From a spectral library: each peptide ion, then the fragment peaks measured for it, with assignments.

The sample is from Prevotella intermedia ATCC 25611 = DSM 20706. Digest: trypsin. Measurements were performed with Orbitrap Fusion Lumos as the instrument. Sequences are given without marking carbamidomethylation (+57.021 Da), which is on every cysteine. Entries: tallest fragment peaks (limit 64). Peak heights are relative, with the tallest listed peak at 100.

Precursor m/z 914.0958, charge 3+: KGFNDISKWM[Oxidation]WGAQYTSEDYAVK
mz:110.071 ab:10;
mz:120.081 ab:33 F immonium;
mz:129.102 ab:100 y1-H2O;
mz:130.065 ab:17;
mz:130.086 ab:19 y1-NH3;
mz:136.076 ab:61 Y immonium;
mz:147.113 ab:44 y1;
mz:159.092 ab:34 W immonium;
mz:169.097 ab:8 b2-NH3;
mz:178.245 ab:9;
mz:186.124 ab:8 b2;
mz:197.128 ab:8;
mz:205.097 ab:8 int GF;
mz:216.134 ab:11 int SK;
mz:246.182 ab:24 y2;
mz:253.097 ab:7;
mz:315.146 ab:7 int WGA;
mz:317.218 ab:19 y3;
mz:332.109 ab:11 int SED;
mz:334.123 ab:12 int WM[Oxidation];
mz:350.135 ab:11 int DYA;
mz:434.166 ab:12 int GFND;
mz:480.283 ab:31 y4;
mz:545.237 ab:14 b5-NH3;
mz:562.263 ab:28 b5;
mz:566.211 ab:7;
mz:580.300 ab:27;
mz:595.309 ab:17 y5;
mz:596.221 ab:8;
mz:647.349 ab:8 a6;
mz:659.340 ab:8;
mz:673.339 ab:8;
mz:675.347 ab:19 b6;
mz:737.370 ab:9;
mz:762.378 ab:19 b7;
mz:777.878 ab:8;
mz:779.407 ab:9;
mz:801.899 ab:8;
mz:811.385 ab:24 y7;
mz:833.395 ab:8 b14^2+;
mz:833.899 ab:10 b14^2+ 13C;
mz:890.473 ab:27 b8;
mz:892.764 ab:13 precursor-CH4SO^3+;
mz:908.419 ab:10 precursor-NH3^3+;
mz:912.432 ab:34 y8;
mz:1001.473 ab:10;
mz:1034.480 ab:7;
mz:1058.541 ab:12 b9-H2O;
mz:1075.498 ab:41 y9;
mz:1090.002 ab:8;
mz:1090.487 ab:8;
mz:1097.042 ab:9;
mz:1099.004 ab:12;
mz:1100.003 ab:13;
mz:1131.004 ab:18 b19^2+;
mz:1131.503 ab:27 b19^2+ 13C;
mz:1185.549 ab:8 y10-H2O;
mz:1186.531 ab:18 y10-NH3;
mz:1189.573 ab:11;
mz:1203.555 ab:18 y10;
mz:1274.590 ab:17 y11;
mz:1307.099 ab:10;
mz:1331.614 ab:31 y12;
mz:1517.696 ab:17 y13
ID confidence: firm

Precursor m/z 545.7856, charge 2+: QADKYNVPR
mz:84.045 ab:2 Q-NH3 immonium;
mz:84.081 ab:5 K-NH3 immonium;
mz:101.071 ab:4 a1;
mz:112.087 ab:2 R-NH3 immonium;
mz:129.097 ab:2;
mz:129.103 ab:29;
mz:136.077 ab:2 Y immonium;
mz:154.098 ab:10;
mz:155.082 ab:9;
mz:172.109 ab:10 a2;
mz:175.120 ab:11 y1;
mz:182.094 ab:11 b2-H2O;
mz:183.078 ab:5 b2-NH3;
mz:200.104 ab:6 b2;
mz:209.094 ab:2;
mz:212.141 ab:3;
mz:226.120 ab:11;
mz:244.131 ab:8 int DK;
mz:255.147 ab:11 y2-NH3;
mz:272.174 ab:28 y2;
mz:278.115 ab:2 int YN;
mz:297.122 ab:10 b3-H2O;
mz:298.105 ab:2 b3-NH3;
mz:315.133 ab:2 b3;
mz:371.243 ab:9 y3;
mz:380.218 ab:1 y6-NH3^2+;
mz:388.728 ab:8 y6^2+;
mz:408.192 ab:3;
mz:421.744 ab:3;
mz:425.218 ab:3 b4-H2O;
mz:426.203 ab:2 b4-NH3;
mz:437.733 ab:1 y7-NH3^2+;
mz:446.241 ab:5 y7^2+;
mz:453.743 ab:4;
mz:468.261 ab:2 y4-NH3;
mz:481.761 ab:4 y8^2+;
mz:485.287 ab:28 y4;
mz:511.257 ab:1;
mz:514.777 ab:7;
mz:518.261 ab:5;
mz:527.780 ab:3;
mz:528.274 ab:7;
mz:528.770 ab:9;
mz:536.713 ab:2;
mz:536.785 ab:70 precursor-H2O^2+;
mz:537.283 ab:100;
mz:537.708 ab:2;
mz:561.272 ab:3;
mz:570.272 ab:2;
mz:571.257 ab:5;
mz:589.268 ab:6 b5-NH3;
mz:631.345 ab:7;
mz:648.352 ab:52 y5;
mz:686.286 ab:2;
mz:702.327 ab:1 b6-H2O;
mz:703.314 ab:2 b6-NH3;
mz:759.440 ab:3;
mz:774.387 ab:2;
mz:776.448 ab:17 y6;
mz:801.396 ab:3 b7-H2O;
mz:802.385 ab:4 b7-NH3;
mz:874.452 ab:1 y7-NH3;
mz:891.476 ab:26 y7;
mz:962.513 ab:5 y8
ID confidence: firm

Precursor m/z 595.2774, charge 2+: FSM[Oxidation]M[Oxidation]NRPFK
mz:120.080 ab:37 F immonium;
mz:129.102 ab:16 y1-H2O;
mz:130.086 ab:7 y1-NH3;
mz:136.075 ab:11;
mz:141.755 ab:3;
mz:143.081 ab:3;
mz:143.117 ab:2;
mz:145.060 ab:2;
mz:147.112 ab:14 y1;
mz:162.091 ab:5;
mz:173.128 ab:2;
mz:178.243 ab:6;
mz:189.102 ab:5;
mz:194.036 ab:3;
mz:207.112 ab:23 a2;
mz:235.107 ab:11 b2;
mz:235.143 ab:17;
mz:245.127 ab:5;
mz:263.140 ab:3;
mz:300.134 ab:4;
mz:351.765 ab:3;
mz:353.784 ab:3;
mz:360.613 ab:3;
mz:391.233 ab:16 y3;
mz:414.228 ab:8;
mz:421.371 ab:3;
mz:437.224 ab:3;
mz:446.227 ab:14 y7-CH4SO^2+;
mz:449.233 ab:3;
mz:452.687 ab:3;
mz:457.745 ab:15;
mz:462.732 ab:3;
mz:466.253 ab:3;
mz:472.224 ab:4;
mz:478.227 ab:7 y7^2+;
mz:489.744 ab:42 y8-CH4SO^2+;
mz:494.736 ab:5;
mz:495.238 ab:7;
mz:495.758 ab:3;
mz:512.737 ab:3 y8-H2O^2+;
mz:518.775 ab:4;
mz:521.743 ab:22 y8^2+;
mz:531.279 ab:45;
mz:546.786 ab:16;
mz:547.335 ab:6 y4;
mz:549.766 ab:4;
mz:554.271 ab:11;
mz:555.265 ab:4;
mz:563.278 ab:100 precursor-CH4SO^2+;
mz:585.813 ab:8;
mz:661.375 ab:13 y5;
mz:699.226 ab:3;
mz:735.320 ab:6 b6-CH4SO;
mz:744.413 ab:17 y6-CH4SO;
mz:799.323 ab:4 b6;
mz:800.461 ab:14;
mz:808.413 ab:9 y6;
mz:827.449 ab:9;
mz:891.446 ab:18 y7-CH4SO;
mz:914.482 ab:5;
mz:929.502 ab:26;
mz:978.479 ab:8 y8-CH4SO;
mz:979.469 ab:5;
mz:1092.564 ab:11
ID confidence: firm